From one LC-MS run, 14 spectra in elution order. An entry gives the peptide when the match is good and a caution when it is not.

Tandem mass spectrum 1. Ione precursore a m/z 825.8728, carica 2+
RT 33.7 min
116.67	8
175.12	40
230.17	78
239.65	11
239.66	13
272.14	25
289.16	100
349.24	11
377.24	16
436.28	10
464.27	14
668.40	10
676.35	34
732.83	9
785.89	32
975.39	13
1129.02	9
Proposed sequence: (+229.16)-FSPDSQY(+79.97)IDNR (confidence 0.90); (+229.16)-FSPDS(+79.97)QYIDNR (confidence 0.05)
The fragments leave the site open.
Formula: C66[13C]4H105N17[15N]O26P
Mass error: +1.3 ppm
Intensity explained: 79%
Peak annotations, taking the likeliest candidate: y2 at 289.16, intact tag at 230.17, y1 at 175.12, b4 at 676.35, y2-NH3 at 272.14, b1 at 377.24, b2 at 464.27, y7 at 975.39, a1 at 349.24, a2 at 436.28

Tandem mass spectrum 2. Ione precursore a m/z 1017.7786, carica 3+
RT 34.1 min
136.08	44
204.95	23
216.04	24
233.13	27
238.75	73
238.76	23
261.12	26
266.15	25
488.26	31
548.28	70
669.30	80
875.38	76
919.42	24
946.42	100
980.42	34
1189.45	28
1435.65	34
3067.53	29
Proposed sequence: (+229.16)-EEEEEAY(+79.97)YPPAPPPYSETDSQASR (confidence 0.80); (+229.16)-EEEEEAYY(+79.97)PPAPPPYSETDSQASR (confidence 0.05)
The fragments leave the site open.
Peak annotations, taking the likeliest candidate: b6 at 946.42, y12^2 at 669.30, b5 at 875.38, y5 at 548.28, imm. Y at 136.08, y9 at 980.42, b2 at 488.26, b7 at 1189.45, int. YP-CO at 233.13, int. YP at 261.12, int. PPA at 266.15, imm. Y(ph) at 216.04

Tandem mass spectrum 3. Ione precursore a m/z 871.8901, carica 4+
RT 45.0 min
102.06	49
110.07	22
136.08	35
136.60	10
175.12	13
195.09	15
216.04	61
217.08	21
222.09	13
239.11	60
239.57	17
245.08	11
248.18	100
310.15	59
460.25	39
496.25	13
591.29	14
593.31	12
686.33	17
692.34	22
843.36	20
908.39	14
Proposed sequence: (+229.16)-THAVSVSETDDY(+79.97)AEIIDEEDTYTMPSTR (confidence 0.40); (+229.16)-THAVSVSETDDYAEIIDEEDTY(+79.97)TMPSTR (confidence 0.10)
The fragments leave the site open.
Peak annotations, taking the likeliest candidate: imm. Y(ph) at 216.04, imm. E at 102.06, y4 at 460.25, imm. Y at 136.08, imm. H at 110.07, y6 at 692.34, b13^2 at 843.36, b11^2 at 686.33, y5 at 591.29, y1 at 175.12

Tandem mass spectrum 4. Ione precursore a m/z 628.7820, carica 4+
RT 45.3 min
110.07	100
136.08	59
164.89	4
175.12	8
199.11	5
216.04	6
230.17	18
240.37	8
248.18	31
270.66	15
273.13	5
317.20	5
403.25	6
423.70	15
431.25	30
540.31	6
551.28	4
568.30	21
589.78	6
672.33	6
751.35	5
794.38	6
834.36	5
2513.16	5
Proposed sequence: (+229.16)-SNHYDPEEDEEYY(+79.97)RK(+229.16) (confidence 0.60); (+229.16)-SNHYDPEEDEEY(+79.97)YRK(+229.16) (confidence 0.30)
The fragments leave the site open.
Peak annotations, taking the likeliest candidate: imm. H at 110.07, imm. Y at 136.08, b2 at 431.25, b3 at 568.30, intact tag at 230.17, b5^2 at 423.70, a2 at 403.25, a3 at 540.31, imm. Y(ph) at 216.04, y6-H2O^2 at 589.78, b1 at 317.20, b3-NH3 at 551.28

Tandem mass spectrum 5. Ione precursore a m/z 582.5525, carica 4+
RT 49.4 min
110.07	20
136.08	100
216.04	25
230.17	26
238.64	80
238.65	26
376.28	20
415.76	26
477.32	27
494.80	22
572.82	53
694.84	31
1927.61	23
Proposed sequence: (+229.16)-GK(+229.16)ADGGAEYATY(+79.97)QTK(+229.16) (confidence 0.50); (+229.16)-GK(+229.16)ADGGAEY(+79.97)ATYQTK(+229.16) (confidence 0.35); (+229.16)-GK(+229.16)ADGGAEYAT(+79.97)YQTK(+229.16) (confidence 0.05)
The fragments leave the site open.
Peak annotations, taking the likeliest candidate: imm. Y at 136.08, b8^2 at 572.82, y2 at 477.32, intact tag at 230.17, b4^2 at 415.76, imm. Y(ph) at 216.04, y1 at 376.28

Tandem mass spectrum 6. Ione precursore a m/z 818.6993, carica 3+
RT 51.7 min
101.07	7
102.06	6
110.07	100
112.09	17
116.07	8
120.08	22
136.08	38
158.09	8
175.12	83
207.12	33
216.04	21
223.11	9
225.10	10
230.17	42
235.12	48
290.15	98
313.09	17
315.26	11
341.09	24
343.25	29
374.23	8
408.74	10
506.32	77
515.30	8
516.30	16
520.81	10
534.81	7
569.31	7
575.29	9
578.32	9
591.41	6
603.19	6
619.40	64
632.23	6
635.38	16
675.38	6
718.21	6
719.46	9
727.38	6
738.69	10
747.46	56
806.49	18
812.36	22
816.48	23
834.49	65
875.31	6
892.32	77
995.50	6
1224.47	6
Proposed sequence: (+229.16)-LYLQSPHSYEDPY(+79.97)FDDR (confidence 0.70); (+229.16)-LYLQSPHSY(+79.97)EDPYFDDR (confidence 0.30)
The fragments leave the site open.
Peak annotations, taking the likeliest candidate: imm. H at 110.07, y2 at 290.15, y1 at 175.12, b2 at 506.32, y6 at 892.32, b5 at 834.49, b3 at 619.40, b4 at 747.46, int. PH at 235.12, intact tag at 230.17, imm. Y at 136.08, int. PH-CO at 207.12, b1 at 343.25, int. PY(+79.97) at 341.09, b5-H2O at 816.48, imm. F at 120.08, imm. Y(ph) at 216.04, a5 at 806.49, int. PY(+79.97)-CO at 313.09, imm. R-NH3 at 112.09, a1 at 315.26, int. HS at 225.10, a4 at 719.46, b8^2 at 578.32, y1-NH3 at 158.09, b8-H2O^2 at 569.31, imm. Q at 101.07, b7^2 at 534.81, imm. E at 102.06, int. PY(+79.97)FDD at 718.21, int. DPY(+79.97)F at 603.19, a3 at 591.41

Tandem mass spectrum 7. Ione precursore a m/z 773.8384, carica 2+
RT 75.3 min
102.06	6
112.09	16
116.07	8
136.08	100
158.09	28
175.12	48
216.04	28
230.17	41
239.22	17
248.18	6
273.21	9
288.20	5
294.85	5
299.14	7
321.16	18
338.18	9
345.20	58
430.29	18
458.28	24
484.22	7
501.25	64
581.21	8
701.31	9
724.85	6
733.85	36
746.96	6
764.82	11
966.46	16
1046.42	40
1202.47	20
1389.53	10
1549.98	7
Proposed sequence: (+229.16)-DIY(+79.97)ETDYYR (confidence 0.99)
Formula: C64[13C]4H97N13[15N]O25P
Mass error: +2.0 ppm
Intensity explained: 80%
Peak annotations: imm. Y at 136.08, y3 at 501.25, b1 at 345.20, y1 at 175.12, intact tag at 230.17, b6 at 1046.42, y1-NH3 at 158.09, imm. Y(ph) at 216.04, b2 at 458.28, y8 at 1202.47, y2-NH3 at 321.16, a2 at 430.29, imm. R-NH3 at 112.09, p-H2O^2 at 764.82, y2 at 338.18, b3 at 701.31, y3-NH3 at 484.22, p-H3PO4^2 at 724.85, imm. E at 102.06

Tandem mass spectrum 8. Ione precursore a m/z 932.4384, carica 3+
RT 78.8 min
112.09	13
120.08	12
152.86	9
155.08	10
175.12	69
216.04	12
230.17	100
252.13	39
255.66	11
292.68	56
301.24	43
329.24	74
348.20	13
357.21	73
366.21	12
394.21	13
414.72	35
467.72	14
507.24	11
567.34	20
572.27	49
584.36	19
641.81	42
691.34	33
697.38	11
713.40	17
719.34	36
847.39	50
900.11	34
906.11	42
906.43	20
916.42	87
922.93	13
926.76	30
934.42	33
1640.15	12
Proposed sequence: (+229.16)-VY(+79.97)FQSPPGAAGEGPGGADDEGPVRR (confidence 0.90)
Formula: C115[13C]4H181N33[15N]O42P
Mass error: +0.7 ppm
Intensity explained: 88%
Peak annotations: intact tag at 230.17, b5-H2O at 916.42, b1 at 329.24, y6^2 at 357.21, y1 at 175.12, y5^2 at 292.68, b4 at 847.39, b2 at 572.27, a1 at 301.24, y13^2 at 641.81, int. PPG at 252.13, b3 at 719.34, y7^2 at 414.72, b5 at 934.42, a3 at 691.34, p-NH3^3 at 926.76, y5-NH3 at 567.34, a5 at 906.43, y5 at 584.36, y6 at 713.40, imm. R-NH3 at 112.09, y20-NH3^2 at 922.93, int. PPGAA at 394.21, y6-H2O^2 at 348.20, imm. Y(ph) at 216.04, imm. F at 120.08, y4-NH3^2 at 255.66, int. PG at 155.08

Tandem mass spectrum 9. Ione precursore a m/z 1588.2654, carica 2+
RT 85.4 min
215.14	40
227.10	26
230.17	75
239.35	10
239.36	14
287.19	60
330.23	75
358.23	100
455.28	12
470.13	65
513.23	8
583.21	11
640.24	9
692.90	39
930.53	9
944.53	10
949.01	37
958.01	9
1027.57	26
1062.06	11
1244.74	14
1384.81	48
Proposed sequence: (+229.16)-GAPPSTFK(+229.16)GT(+79.97)PTAENPEY(+79.97)LGLDVPV (confidence 0.80); (+229.16)-GAPPSTFK(+229.16)GT(+79.97)PT(+79.97)AENPEYLGLDVPV (confidence 0.05)
The fragments leave the site open.
Peak annotations, taking the likeliest candidate: b2 at 358.23, a2 at 330.23, intact tag at 230.17, int. PEY(+79.97) at 470.13, b1 at 287.19, b10-H3PO4 at 1384.81, y2 at 215.14, b15-H3PO4^2 at 949.01, int. PE at 227.10, b8 at 1244.74, b3 at 455.28, int. PEY(+79.97)L at 583.21, b17-H3PO4^2 at 1062.06, int. PEY(+79.97)LG at 640.24, int. PTAEN at 513.23

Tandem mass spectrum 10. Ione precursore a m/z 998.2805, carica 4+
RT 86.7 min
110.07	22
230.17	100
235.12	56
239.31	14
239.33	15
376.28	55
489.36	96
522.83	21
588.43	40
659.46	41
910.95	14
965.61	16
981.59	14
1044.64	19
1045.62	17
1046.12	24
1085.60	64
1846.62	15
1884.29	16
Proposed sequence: (+229.16)-SEQLK(+229.16)PLK(+229.16)TY(+79.97)VDPHTY(+79.97)EDPNQAVLK(+229.16) (confidence 0.65); (+229.16)-SEQLK(+229.16)PLK(+229.16)TY(+79.97)VDPHT(+79.97)YEDPNQAVLK(+229.16) (confidence 0.15); (+229.16)-SEQLK(+229.16)PLK(+229.16)T(+79.97)YVDPHTY(+79.97)EDPNQAVLK(+229.16) (confidence 0.05)
The fragments leave the site open.
Peak annotations, taking the likeliest candidate: intact tag at 230.17, y2 at 489.36, b12^2 at 1085.60, int. PH at 235.12, y1 at 376.28, y4 at 659.46, y3 at 588.43, imm. H at 110.07, b5^2 at 522.83, b5 at 1044.64, y13^2 at 910.95, y7-NH3 at 981.59

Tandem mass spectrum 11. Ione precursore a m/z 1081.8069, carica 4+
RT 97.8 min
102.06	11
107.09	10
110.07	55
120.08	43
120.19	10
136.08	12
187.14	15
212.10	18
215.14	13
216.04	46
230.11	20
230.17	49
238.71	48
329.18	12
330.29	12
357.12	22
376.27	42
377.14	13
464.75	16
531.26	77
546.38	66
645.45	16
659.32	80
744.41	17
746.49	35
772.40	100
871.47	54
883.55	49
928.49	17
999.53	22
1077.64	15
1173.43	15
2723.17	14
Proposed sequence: (+229.16)-EGDQIVGATIY(+79.97)FDNLQSGEVTQLLNTMGHHTVGLK(+229.16) (confidence 0.50); (+229.16)-EGDQIVGAT(+79.97)IYFDNLQSGEVTQLLNTMGHHTVGLK(+229.16) (confidence 0.25); (+229.16)-EGDQIVGATIYFDNLQS(+79.97)GEVTQLLNTMGHHTVGLK(+229.16) (confidence 0.05); (+229.16)-EGDQIVGATIYFDNLQSGEVTQLLNT(+79.97)MGHHTVGLK(+229.16) (confidence 0.05)
The fragments leave the site open.
Peak annotations, taking the likeliest candidate: b5 at 772.40, b4 at 659.32, b3 at 531.26, y3 at 546.38, imm. H at 110.07, b6 at 871.47, intact tag at 230.17, y6 at 883.55, imm. Y(ph) at 216.04, imm. F at 120.08, y1 at 376.27, y5 at 746.49, int. IY(+79.97) at 357.12, b8 at 999.53, int. TQ at 230.11, int. TQ-H2O at 212.10, b7 at 928.49, a5 at 744.41, y4 at 645.45, int. TI-CO at 187.14, y8 at 1077.64, int. TI at 215.14, int. FDN at 377.14, int. LQS at 329.18, imm. Y at 136.08, imm. E at 102.06

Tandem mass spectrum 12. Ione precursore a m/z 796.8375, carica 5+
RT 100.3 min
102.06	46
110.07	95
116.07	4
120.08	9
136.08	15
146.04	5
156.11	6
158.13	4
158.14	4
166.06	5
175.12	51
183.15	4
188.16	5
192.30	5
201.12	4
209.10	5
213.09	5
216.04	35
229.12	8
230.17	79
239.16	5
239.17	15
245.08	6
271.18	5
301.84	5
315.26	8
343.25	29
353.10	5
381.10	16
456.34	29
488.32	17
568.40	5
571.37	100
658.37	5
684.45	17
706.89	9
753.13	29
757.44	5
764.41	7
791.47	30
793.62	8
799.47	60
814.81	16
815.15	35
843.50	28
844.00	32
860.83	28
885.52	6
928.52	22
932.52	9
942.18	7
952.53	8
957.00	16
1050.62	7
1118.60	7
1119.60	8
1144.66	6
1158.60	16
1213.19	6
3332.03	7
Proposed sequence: (+229.16)-LLDIDETEY(+79.97)HADGGK(+229.16)VPIK(+229.16)WMALESILR (confidence 0.90)
Formula: C169[13C]12H291N39[15N]3O53PS
Mass error: +9.4 ppm
Intensity explained: 76%
Peak annotations: b3 at 571.37, imm. H at 110.07, intact tag at 230.17, b5 at 799.47, y1 at 175.12, imm. E at 102.06, y18^3 iso1 at 815.15, imm. Y(ph) at 216.04, y12^2 iso1 at 844.00, b2 at 456.34, b1 at 343.25, y12^2 at 843.50, b6 at 928.52, y4 at 488.32, b4 at 684.45, int. Y(+79.97)H at 381.10, y18^3 at 814.81, b8 at 1158.60, imm. Y at 136.08, y8 at 932.52, y9 iso1 at 1119.60, a1 at 315.26, int. LD at 229.12, y9 at 1118.60, y18-NH3^2 at 1213.19, int. DE at 245.08, int. PIK(+229.16)WM at 885.52, int. Y(+79.97)H-CO at 353.10, y2-NH3 at 271.18, int. PIK(+229.16) at 568.40, int. HA at 209.10, int. SI at 201.12

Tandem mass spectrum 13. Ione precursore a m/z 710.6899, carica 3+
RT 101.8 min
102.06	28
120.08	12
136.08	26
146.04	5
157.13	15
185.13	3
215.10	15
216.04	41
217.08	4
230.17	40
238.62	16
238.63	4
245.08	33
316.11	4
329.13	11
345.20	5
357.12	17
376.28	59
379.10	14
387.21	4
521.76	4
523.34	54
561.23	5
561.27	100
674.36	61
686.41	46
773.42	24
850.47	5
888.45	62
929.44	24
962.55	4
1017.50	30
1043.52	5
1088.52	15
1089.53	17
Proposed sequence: (+229.16)-DTDIVDEAIY(+79.97)YFK(+229.16) (confidence 0.99)
Formula: C90[13C]8H147N16[15N]2O32P
Mass error: +4.8 ppm
Intensity explained: 92%
Peak annotations: b3 at 561.27, b6 at 888.45, b4 at 674.36, y1 at 376.28, y2 at 523.34, y3 at 686.41, imm. Y(ph) at 216.04, intact tag at 230.17, int. DE at 245.08, b7 at 1017.50, imm. E at 102.06, imm. Y at 136.08, b5 at 773.42, y4 at 929.44, b8 iso1 at 1089.53, int. IY(+79.97) at 357.12, int. AI-CO at 157.13, b8 at 1088.52, int. VD at 215.10, imm. F at 120.08, int. IY(+79.97)-CO at 329.13, b1 at 345.20, int. DEA at 316.11, y5^2 at 521.76, int. TD at 217.08, int. AI at 185.13

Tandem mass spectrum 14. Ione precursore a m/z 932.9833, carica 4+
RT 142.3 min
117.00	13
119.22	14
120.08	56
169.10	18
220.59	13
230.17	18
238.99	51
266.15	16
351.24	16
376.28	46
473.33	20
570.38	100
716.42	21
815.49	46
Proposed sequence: (+229.16)-LLMEVY(+79.97)GFSDSFSGVDSVQELAPPPALPPK(+229.16) (confidence 0.60)
Peak annotations: y3 at 570.38, imm. F at 120.08, y1 at 376.28, b5 at 815.49, b4 at 716.42, y2 at 473.33, int. AP at 169.10, intact tag at 230.17, int. APP at 266.15

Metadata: The sample was sourced from Homo sapiens. Experimental condition: material: epithelial cells; health: HER2-positive breast cancer; extract: phosphotyrosine immunoprecipitation and IMAC phosphopeptide enrichment. Digestion: trypsin. The instrument in this experiment was Q Exactive; ions were fragmented by HCD.